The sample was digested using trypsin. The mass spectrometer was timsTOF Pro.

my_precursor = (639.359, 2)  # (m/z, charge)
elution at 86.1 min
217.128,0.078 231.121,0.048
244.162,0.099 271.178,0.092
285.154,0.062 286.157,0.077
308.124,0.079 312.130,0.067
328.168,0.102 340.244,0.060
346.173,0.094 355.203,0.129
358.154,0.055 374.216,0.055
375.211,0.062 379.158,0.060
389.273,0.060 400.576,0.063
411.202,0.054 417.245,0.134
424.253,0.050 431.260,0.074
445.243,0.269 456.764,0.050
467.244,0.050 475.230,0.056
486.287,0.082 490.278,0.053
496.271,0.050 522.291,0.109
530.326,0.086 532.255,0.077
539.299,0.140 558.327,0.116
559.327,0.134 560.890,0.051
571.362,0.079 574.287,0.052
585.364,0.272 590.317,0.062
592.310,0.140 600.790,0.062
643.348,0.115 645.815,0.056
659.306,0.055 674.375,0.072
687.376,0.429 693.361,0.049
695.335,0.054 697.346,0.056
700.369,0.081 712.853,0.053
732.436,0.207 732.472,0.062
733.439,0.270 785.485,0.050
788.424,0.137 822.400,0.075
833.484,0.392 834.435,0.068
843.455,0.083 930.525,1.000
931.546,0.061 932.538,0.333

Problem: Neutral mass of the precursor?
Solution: 1276.703 Da, the result of (m/z minus 1.00728) times 2.

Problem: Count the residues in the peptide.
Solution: The peptide is 11 residues long.

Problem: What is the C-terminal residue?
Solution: That is lysine (K).

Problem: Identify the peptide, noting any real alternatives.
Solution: VTFPTFVLEPK 0.99

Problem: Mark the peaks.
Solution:
244.16: y2
486.29: y4
585.36: y5
732.44: y6
833.48: y7
417.25: y7 2+
930.53: y8
539.30: y9 2+
445.24: b4
693.36: b6
355.20: y3-H2O
456.76: y8-H2O 2+
328.17: int. TFP-H2O
346.17: int. TFP
558.33: int. PTFVL

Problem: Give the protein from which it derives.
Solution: Oxysterol-binding protein homolog C23B6.01c (SPCC23B6.01c, Q9UUA1), residues 37 to 47.

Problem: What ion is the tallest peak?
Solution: m/z 930.525 is assigned as y8, that is, the last 8 residues (PTFVLEPK), charge 1+.